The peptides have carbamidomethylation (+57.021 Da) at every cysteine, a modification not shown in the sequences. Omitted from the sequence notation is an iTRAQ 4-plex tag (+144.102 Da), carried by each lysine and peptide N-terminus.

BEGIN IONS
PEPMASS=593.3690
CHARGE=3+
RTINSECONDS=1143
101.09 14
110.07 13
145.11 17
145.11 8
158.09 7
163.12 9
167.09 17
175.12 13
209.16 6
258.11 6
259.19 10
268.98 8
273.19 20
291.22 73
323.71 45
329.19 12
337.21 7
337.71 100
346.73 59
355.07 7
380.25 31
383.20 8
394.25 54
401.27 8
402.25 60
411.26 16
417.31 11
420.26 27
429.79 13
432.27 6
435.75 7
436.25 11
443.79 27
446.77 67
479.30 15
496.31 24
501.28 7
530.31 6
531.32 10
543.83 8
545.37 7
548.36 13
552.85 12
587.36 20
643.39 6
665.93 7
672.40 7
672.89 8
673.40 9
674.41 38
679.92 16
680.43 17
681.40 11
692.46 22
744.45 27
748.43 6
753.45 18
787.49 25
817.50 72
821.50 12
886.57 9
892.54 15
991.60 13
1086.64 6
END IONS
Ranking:
1. KQEIVAEKEK | 99%
Mods: only the fixed ones | Molecular formula: C68[13C]12H140N18[15N]4O22 | Theoretical neutral mass: 1777.0797 Da | Error: +3.1 ppm | Explained intensity: 68% | Cleavages seen: 9 of 9 | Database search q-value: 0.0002 | Protein match: Coronin-1C (CORO1C, Q9ULV4) | Taxon: Homo sapiens | Observed mass: 1777.085 Da
Labelled peaks: 209.16 b1++ | 258.11 internal-QE | 273.19 b2++ | 291.22 y1 | 329.19 b3-NH3++ | 337.71 b3++ | 346.73 y3++ | 394.25 b4++ | 402.25 y2-H2O | 411.26 y4++ | 417.31 b1 | 420.26 y2 | 443.79 b5++ | 446.77 y5++ | 479.30 b6++ | 496.31 y6++ | 543.83 b7++ | 545.37 b2 | 552.85 y7++ | 587.36 parent-H2O+++ | 672.40 y9-H2O++ | 672.89 y9-NH3++ | 673.40 y9-NH3++ 13C | 674.41 b3 | 679.92 b8++ | 680.43 b8++ 13C | 681.40 y9++ | 692.46 y3 | 744.45 b9++ | 787.49 b4 | 821.50 y4 | 886.57 b5 | 892.54 y5 | 991.60 y6 | 1086.64 b7

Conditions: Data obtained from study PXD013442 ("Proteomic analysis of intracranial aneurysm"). The sample is from Homo sapiens. Pooled tissue disrupted in liquid nitrogen, lysed in 0.5% SDS/100 mM TEAB, BCA assay; serum pooled and depleted with MARS-14 column; iTRAQ labelling; LC-MS/MS on LTQ Orbitrap. Sample details: material: brain vessel tissue; groups in itraq mix: control and three intracranial aneurysm subgroups (pooled). Digest: trypsin. Note that the data were acquired on LTQ Orbitrap with HCD fragmentation.